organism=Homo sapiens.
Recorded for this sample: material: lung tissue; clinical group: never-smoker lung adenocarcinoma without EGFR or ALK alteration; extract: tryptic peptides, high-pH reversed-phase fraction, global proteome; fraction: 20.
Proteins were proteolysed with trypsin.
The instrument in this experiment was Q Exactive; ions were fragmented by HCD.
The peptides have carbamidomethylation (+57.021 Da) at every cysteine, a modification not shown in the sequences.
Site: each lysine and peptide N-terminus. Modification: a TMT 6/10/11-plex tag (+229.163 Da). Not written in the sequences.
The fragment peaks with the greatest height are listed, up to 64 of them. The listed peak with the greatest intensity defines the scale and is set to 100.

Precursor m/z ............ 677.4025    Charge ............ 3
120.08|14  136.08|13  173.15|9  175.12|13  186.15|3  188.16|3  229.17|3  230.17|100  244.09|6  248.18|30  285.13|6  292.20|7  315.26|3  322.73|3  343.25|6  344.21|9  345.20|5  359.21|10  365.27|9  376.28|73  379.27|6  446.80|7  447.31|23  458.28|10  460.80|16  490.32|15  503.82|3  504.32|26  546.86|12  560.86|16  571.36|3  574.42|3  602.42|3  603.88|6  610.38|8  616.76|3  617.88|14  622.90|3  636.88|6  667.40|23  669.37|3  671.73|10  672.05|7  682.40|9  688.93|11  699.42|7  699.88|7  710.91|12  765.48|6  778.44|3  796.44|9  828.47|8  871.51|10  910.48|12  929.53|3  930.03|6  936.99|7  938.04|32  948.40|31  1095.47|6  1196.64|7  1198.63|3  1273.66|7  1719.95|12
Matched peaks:
| m/z | ion |
|---|---|
| 136.08 | Imm-Y |
| 230.17 | whole tag |
| 322.73 | b2++ |
| 376.28 | y1 |
| 379.27 | b3++ |
| 447.31 | y2 |
| 460.80 | b4++ |
| 504.32 | b5++ |
| 560.86 | b6++ |
| 610.38 | y3 |
| 617.88 | b7++ |
| 667.40 | y4 |
| 671.73 | prec-NH3+++ |
| 682.40 | b8++ |
| 710.91 | b9++ |
| 796.44 | y5 |
| 910.48 | y6 |
| 1273.66 | y9 |
Top candidate: GKIYSLNEGYAK, firm
Modified residues: only the fixed ones
Molecular formula: C85[13C]12H155N18[15N]3O25
Mass error: +2.0 ppm
Backbone bonds with an ion: 10 of 11
Protein: Fructose-1,6-bisphosphatase isozyme 2 (FBP2, O00757)
Order not fixed by the main ion series: G1-K2